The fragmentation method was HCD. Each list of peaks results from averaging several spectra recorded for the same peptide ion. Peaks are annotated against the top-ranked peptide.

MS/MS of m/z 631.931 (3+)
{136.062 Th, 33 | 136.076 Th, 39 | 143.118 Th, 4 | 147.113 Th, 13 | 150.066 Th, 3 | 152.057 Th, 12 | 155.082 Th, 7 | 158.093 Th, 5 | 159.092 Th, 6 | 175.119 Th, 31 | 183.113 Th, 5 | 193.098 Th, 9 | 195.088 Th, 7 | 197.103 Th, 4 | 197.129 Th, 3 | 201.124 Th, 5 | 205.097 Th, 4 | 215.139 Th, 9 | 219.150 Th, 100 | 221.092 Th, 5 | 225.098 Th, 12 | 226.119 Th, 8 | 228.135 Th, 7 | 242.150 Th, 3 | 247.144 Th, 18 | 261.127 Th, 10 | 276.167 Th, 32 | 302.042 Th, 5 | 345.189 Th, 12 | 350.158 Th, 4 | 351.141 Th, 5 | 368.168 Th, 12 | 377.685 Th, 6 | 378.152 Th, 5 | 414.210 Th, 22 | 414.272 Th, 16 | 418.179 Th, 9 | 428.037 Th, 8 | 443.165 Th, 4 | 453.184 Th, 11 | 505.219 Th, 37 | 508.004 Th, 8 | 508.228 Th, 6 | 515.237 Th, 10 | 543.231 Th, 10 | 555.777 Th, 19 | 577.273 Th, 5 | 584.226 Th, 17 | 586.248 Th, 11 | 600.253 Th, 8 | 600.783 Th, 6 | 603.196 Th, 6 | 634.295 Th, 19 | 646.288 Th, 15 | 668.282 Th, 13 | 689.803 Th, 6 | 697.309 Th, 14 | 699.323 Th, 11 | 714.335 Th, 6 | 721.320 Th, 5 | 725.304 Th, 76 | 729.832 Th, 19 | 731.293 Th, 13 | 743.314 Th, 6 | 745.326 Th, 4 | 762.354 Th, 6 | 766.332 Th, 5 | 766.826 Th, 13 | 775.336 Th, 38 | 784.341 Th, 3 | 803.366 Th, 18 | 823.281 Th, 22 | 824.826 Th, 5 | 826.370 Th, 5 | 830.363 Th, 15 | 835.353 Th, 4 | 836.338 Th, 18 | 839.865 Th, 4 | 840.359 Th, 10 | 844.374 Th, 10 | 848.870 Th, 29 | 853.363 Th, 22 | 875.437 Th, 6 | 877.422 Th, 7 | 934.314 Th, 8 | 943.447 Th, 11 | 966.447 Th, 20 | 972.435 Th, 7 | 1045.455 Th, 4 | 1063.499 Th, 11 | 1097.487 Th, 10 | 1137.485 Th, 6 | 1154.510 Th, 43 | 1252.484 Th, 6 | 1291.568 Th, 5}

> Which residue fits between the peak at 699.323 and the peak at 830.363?
A gap of 131.040 fits methionine (M), residue mass 131.040.

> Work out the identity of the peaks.
y1 at 175.119 | y2 at 276.167 | y3 at 443.165 | y4 at 603.196 | y6 at 823.281 | y10 at 1252.484 | b2 at 247.144 | b7 at 699.323 | b8 at 830.363 | b9 at 943.447 | y1-17 at 158.093 | y3-98 at 345.189 | y4-98 at 505.219 | y5-98 at 668.282 | y6-98 at 725.304 | y7-98 at 853.363 | y7-17 at 934.314 | y8-98 at 966.447 | y9-98 at 1097.487 | y10-98 at 1154.510 | y12-98^2 at 689.803 | y14-98^2 at 775.336 | y15-98^2 at 848.870 | a2 at 219.150 | internal-GY-28 at 193.098 | internal-HG at 195.088 | internal-SH-28 at 197.103 | internal-FG at 205.097 | internal-GY at 221.092 | internal-SH at 225.098 | internal-LQ at 242.150 | immonium Y at 136.076

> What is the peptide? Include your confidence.
1. VFGNSHGMLQGYC[Carbamidomethyl]S[Phospho]TR | 0.90
2. VFGNSHGMLQGYC[Carbamidomethyl]ST[Phospho]R | 0.05
These differ only in where the modification sits.

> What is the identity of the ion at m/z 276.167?
Ion y2 is the peak at m/z 276.167: the last 2 residues (TR), charge 1+.